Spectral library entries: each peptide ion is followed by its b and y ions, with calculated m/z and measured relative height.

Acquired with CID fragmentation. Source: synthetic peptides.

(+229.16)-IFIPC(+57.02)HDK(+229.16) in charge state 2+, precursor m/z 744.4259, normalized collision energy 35
343.254 : 18.01 b(1)
376.276 : 37.01 y(1)
443.226 : 5.00 y(5)^2
490.323 : 40.99 b(2)
491.303 : 13.00 y(2)
573.302 : 2.00 y(7)^2
603.407 : 77.98 b(3)
628.362 : 5.00 y(3)
700.460 : 4.00 b(4)
788.392 : 4.00 y(4)
860.490 : 2.00 b(5)
885.445 : 100.00 y(5)
997.549 : 5.00 b(6)
998.529 : 11.00 y(6)
1112.576 : 33.01 b(7)
1145.598 : 25.00 y(7)

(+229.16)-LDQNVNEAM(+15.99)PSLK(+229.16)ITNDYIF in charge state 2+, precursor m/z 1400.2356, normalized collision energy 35
458.281 : 41.19 b(2)
586.340 : 11.77 b(3)
700.383 : 29.42 b(4)
799.451 : 35.30 b(5)
913.494 : 29.42 b(6)
958.022 : 23.54 b(13)^2
1014.564 : 29.42 b(14)^2
1042.537 : 64.70 b(7)
1065.088 : 11.77 b(15)^2
1113.574 : 76.46 b(8)
1122.109 : 17.65 b(16)^2
1171.599 : 5.88 y(18)^2
1179.622 : 70.61 b(17)^2
1229.112 : 47.07 y(19)^2
1242.693 : 29.42 y(8)
1260.609 : 100.00 b(9)
1317.696 : 76.46 b(19)^2
1355.777 : 11.77 y(9)
1442.809 : 5.88 y(10)
1539.862 : 100.00 y(11)
1557.778 : 5.88 b(12)
1686.897 : 11.77 y(12)
1757.935 : 11.77 y(13)

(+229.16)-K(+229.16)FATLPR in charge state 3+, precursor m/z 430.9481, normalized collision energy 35
175.119 : 12.00 y(1)
272.172 : 7.00 y(2)
279.174 : 2.00 y(5)^2
294.218 : 23.00 b(1)^2
352.708 : 2.00 y(6)^2
367.752 : 21.00 b(2)^2
385.256 : 5.00 y(3)
403.270 : 23.00 b(3)^2
453.794 : 100.00 b(4)^2
486.303 : 16.00 y(4)
510.336 : 73.00 b(5)^2
557.341 : 13.00 y(5)
558.863 : 18.99 b(6)^2
587.428 : 1.00 b(1)
704.409 : 20.00 y(6)
906.581 : 2.00 b(4)

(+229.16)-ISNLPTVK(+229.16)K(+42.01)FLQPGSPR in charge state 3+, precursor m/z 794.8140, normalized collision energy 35
272.172 : 5.00 y(2)
343.254 : 8.00 b(1)
359.204 : 2.00 y(3)
377.714 : 1.00 y(7)^2
416.225 : 4.00 y(4)
430.286 : 2.00 b(2)
513.278 : 52.98 y(5)
544.329 : 22.00 b(3)
641.337 : 17.00 y(6)
656.424 : 25.00 b(8)^2
657.413 : 34.01 b(4)
714.930 : 20.00 y(10)^2
741.476 : 30.00 b(9)^2
754.421 : 14.00 y(7)
764.464 : 14.00 y(11)^2
815.011 : 18.99 b(10)^2
855.514 : 9.00 b(6)
863.514 : 66.99 y(13)^2
871.553 : 39.99 b(11)^2
901.489 : 21.00 y(8)
920.056 : 14.00 y(14)^2
935.582 : 100.00 b(12)^2
954.582 : 6.00 b(7)
977.078 : 10.00 y(15)^2
984.108 : 2.00 b(13)^2
1012.619 : 10.00 b(14)^2
1020.594 : 62.01 y(16)^2
1056.135 : 23.00 b(15)^2
1071.595 : 16.00 y(9)
1104.661 : 10.00 b(16)^2
1428.852 : 4.00 y(10)
1527.921 : 4.00 y(11)
1726.021 : 4.00 y(13)

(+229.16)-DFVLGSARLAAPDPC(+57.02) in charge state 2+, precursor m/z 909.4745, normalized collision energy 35
276.101 : 1.00 y(2)
345.197 : 3.00 b(1)
492.266 : 2.00 b(2)
538.309 : 1.00 b(8)^2
559.218 : 1.00 y(5)
591.334 : 3.00 b(3)
630.255 : 2.00 y(6)
665.888 : 4.00 b(11)^2
704.418 : 2.00 b(4)
714.414 : 1.00 b(12)^2
761.440 : 1.00 b(5)
771.927 : 100.00 b(13)^2
820.454 : 2.00 b(14)^2
848.472 : 2.00 b(6)
899.440 : 1.00 y(8)
1114.531 : 2.00 y(11)
1227.615 : 2.00 y(12)
1259.731 : 2.00 b(10)
1330.768 : 3.00 b(11)
1473.752 : 1.00 y(14)
1542.848 : 2.00 b(13)

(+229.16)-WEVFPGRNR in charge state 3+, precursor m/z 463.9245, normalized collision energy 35
175.119 : 7.00 y(1)
289.162 : 3.00 y(2)
300.172 : 45.00 y(5)^2
373.706 : 13.00 y(6)^2
416.250 : 7.00 b(1)
423.241 : 100.00 y(7)^2
445.263 : 1.00 y(3)
487.762 : 5.00 y(8)^2
502.284 : 4.00 y(4)
545.292 : 70.02 b(2)
551.306 : 7.00 b(7)^2
599.337 : 32.01 y(5)
608.327 : 37.99 b(8)^2
644.361 : 71.00 b(3)
746.406 : 2.00 y(6)
791.429 : 20.00 b(4)

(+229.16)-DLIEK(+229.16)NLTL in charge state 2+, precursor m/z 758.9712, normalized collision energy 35
345.197 : 85.99 b(1)
346.234 : 15.00 y(3)
458.281 : 18.99 b(2)
460.277 : 1.00 y(4)
529.337 : 26.00 b(5)^2
530.334 : 4.00 y(7)^2
571.365 : 15.00 b(3)
586.358 : 60.01 b(6)^2
642.900 : 52.00 b(7)^2
693.424 : 100.00 b(8)^2
700.408 : 21.00 b(4)
817.534 : 24.00 y(5)
946.577 : 20.00 y(6)
1057.666 : 2.00 b(5)
1059.661 : 18.01 y(7)
1171.709 : 2.00 b(6)
1172.745 : 93.99 y(8)

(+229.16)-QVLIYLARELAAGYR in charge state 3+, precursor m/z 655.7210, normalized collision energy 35
269.143 : 2.00 y(5)^2
338.182 : 2.00 y(2)
358.229 : 18.01 b(1)
390.206 : 1.00 y(7)^2
395.204 : 8.00 y(3)
457.297 : 17.00 b(2)
466.241 : 13.00 y(4)
468.257 : 3.00 y(8)^2
503.775 : 8.00 y(9)^2
537.278 : 23.00 y(5)
560.317 : 11.00 y(10)^2
570.381 : 33.01 b(3)
593.879 : 25.00 b(8)^2
641.849 : 12.00 y(11)^2
658.400 : 8.00 b(9)^2
683.465 : 50.98 b(4)
698.391 : 5.00 y(12)^2
714.942 : 14.00 b(10)^2
750.461 : 43.99 b(11)^2
754.933 : 28.00 y(13)^2
779.405 : 32.01 y(7)
785.980 : 43.99 b(12)^2
804.467 : 52.98 y(14)^2
814.490 : 100.00 b(13)^2
846.529 : 33.01 b(5)
896.022 : 29.00 b(14)^2
935.506 : 2.00 y(8)
959.613 : 10.00 b(6)
1030.650 : 6.00 b(7)

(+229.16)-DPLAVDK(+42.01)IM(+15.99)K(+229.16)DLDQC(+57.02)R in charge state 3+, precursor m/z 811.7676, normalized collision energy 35
335.150 : 3.00 y(2)
345.197 : 47.00 b(1)
346.163 : 5.00 y(5)^2
442.250 : 2.00 b(2)
463.208 : 79.00 y(3)
505.790 : 6.00 b(7)^2
555.334 : 7.00 b(3)
562.332 : 2.00 b(8)^2
578.235 : 7.00 y(4)
582.306 : 8.00 y(7)^2
626.371 : 14.00 b(4)
635.849 : 2.00 b(9)^2
655.823 : 4.00 y(8)^2
691.319 : 58.98 y(5)
712.365 : 8.00 y(9)^2
725.440 : 16.00 b(5)
797.418 : 25.00 y(10)^2
814.478 : 3.00 b(10)^2
840.466 : 100.00 b(6)
854.932 : 3.00 y(11)^2
871.992 : 54.00 b(11)^2
904.466 : 10.00 y(12)^2
928.534 : 9.00 b(12)^2
939.984 : 5.00 y(13)^2
986.047 : 96.00 b(13)^2
1010.572 : 9.00 b(7)
1045.053 : 60.99 y(15)^2
1050.077 : 6.00 b(14)^2
1123.656 : 8.00 b(8)
1130.092 : 15.00 b(15)^2
1163.604 : 3.00 y(7)
1270.691 : 1.00 b(9)
1310.639 : 1.00 y(8)
1423.724 : 1.00 y(9)
1627.949 : 4.00 b(10)

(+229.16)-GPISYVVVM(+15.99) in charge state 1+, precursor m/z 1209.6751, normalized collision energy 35
497.328 : 6.00 b(3)
584.361 : 9.00 b(4)
747.424 : 26.00 b(5)
846.492 : 56.98 b(6)
923.491 : 2.00 y(8)
945.561 : 85.99 b(7)
1044.629 : 100.00 b(8)

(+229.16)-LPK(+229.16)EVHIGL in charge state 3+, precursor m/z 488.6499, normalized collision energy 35
189.123 : 1.23 y(2)
302.207 : 7.41 y(3)
343.254 : 3.70 b(1)
399.286 : 2.47 b(3)^2
439.266 : 6.17 y(4)
440.307 : 1.23 b(2)
463.807 : 65.40 b(4)^2
512.821 : 64.20 y(7)^2
538.335 : 11.11 y(5)
561.348 : 3.70 y(8)^2
581.871 : 100.00 b(6)^2
638.413 : 3.70 b(7)^2
667.377 : 2.47 y(6)

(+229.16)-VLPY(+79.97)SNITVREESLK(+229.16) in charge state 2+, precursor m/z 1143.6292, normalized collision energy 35
329.239 : 16.00 b(1)
376.276 : 26.00 y(1)
442.323 : 83.01 b(2)
489.360 : 14.00 y(2)
539.375 : 2.00 b(3)
545.327 : 1.00 y(7)^2
576.392 : 26.00 y(3)
705.434 : 15.00 y(4)
726.894 : 2.00 b(10)^2
752.930 : 2.00 y(11)^2
782.405 : 4.00 b(4)
791.416 : 1.00 b(11)^2
834.477 : 15.00 y(5)
855.937 : 4.00 b(12)^2
869.437 : 2.00 b(5)
874.445 : 40.99 y(12)^2
899.453 : 2.00 b(13)^2
922.971 : 47.00 y(13)^2
955.995 : 8.00 b(14)^2
979.513 : 97.02 y(14)^2
983.480 : 13.00 b(6)
990.578 : 39.99 y(6)
1089.646 : 41.99 y(7)
1096.564 : 100.00 b(7)
1190.694 : 23.00 y(8)
1197.612 : 3.00 b(8)
1296.680 : 4.00 b(9)
1303.778 : 11.00 y(9)
1417.821 : 11.00 y(10)
1452.781 : 10.00 b(10)
1504.853 : 8.00 y(11)
1581.824 : 14.00 b(11)
1710.867 : 22.00 b(12)
1747.883 : 36.01 y(12)
1797.899 : 2.00 b(13)
1844.936 : 79.98 y(13)
1910.983 : 11.00 b(14)
1958.020 : 23.00 y(14)